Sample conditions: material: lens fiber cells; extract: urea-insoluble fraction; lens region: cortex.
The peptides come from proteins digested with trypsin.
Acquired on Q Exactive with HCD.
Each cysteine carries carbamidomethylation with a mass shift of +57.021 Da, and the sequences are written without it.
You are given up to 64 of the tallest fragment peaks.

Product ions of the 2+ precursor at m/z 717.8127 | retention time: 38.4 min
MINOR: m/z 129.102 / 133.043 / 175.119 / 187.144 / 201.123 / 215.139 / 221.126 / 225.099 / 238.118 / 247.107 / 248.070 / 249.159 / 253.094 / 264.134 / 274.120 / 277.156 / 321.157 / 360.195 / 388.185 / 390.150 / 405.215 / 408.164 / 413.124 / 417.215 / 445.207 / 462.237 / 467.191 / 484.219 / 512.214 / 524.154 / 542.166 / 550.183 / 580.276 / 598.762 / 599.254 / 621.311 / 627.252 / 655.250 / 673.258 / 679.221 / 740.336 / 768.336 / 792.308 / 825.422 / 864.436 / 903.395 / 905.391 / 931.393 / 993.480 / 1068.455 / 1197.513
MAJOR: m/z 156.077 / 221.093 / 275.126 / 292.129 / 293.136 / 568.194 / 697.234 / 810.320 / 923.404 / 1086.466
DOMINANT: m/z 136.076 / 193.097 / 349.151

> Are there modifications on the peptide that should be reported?
The answer is no.

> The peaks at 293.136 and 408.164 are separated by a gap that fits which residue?
The spacing of 115.028 matches aspartate (D), whose residue mass is 115.027.

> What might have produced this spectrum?
* GYQYILECDHH (secure, 99%)

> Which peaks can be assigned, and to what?
156.077 y1; 293.136 y2; 408.164 y3; 568.194 y4; 697.234 y5; 810.320 y6; 923.404 y7; 1086.466 y8; 221.093 b2; 349.151 b3; 512.214 b4; 275.126 y2-H2O; 390.150 y3-H2O; 550.183 y4-H2O; 679.221 y5-H2O; 792.308 y6-H2O; 905.391 y7-H2O; 1068.455 y8-H2O; 598.762 y9-H2O²⁺; 599.254 y9-NH3²⁺; 193.097 a2; 321.157 a3; 484.219 a4; 225.099 int DH-CO; 249.159 int YI-CO; 253.094 int DH; 264.134 int YQ-CO; 277.156 int YI; 292.129 int YQ; 405.215 int QYI; 413.124 int CDH; 542.166 int ECDH; 133.043 imm. C(cam); 136.076 imm. Y

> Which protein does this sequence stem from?
Beta-crystallin A3 (CRYBA1, P05813), residues 178 to 188.

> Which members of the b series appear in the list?
b2, b3 and b4.

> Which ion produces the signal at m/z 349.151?
m/z 349.151 corresponds to b3, i.e. the first 3 residues (GYQ), charge 1+.

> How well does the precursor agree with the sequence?
m/z calculated: 717.8090. Resulting error: +5.2 ppm.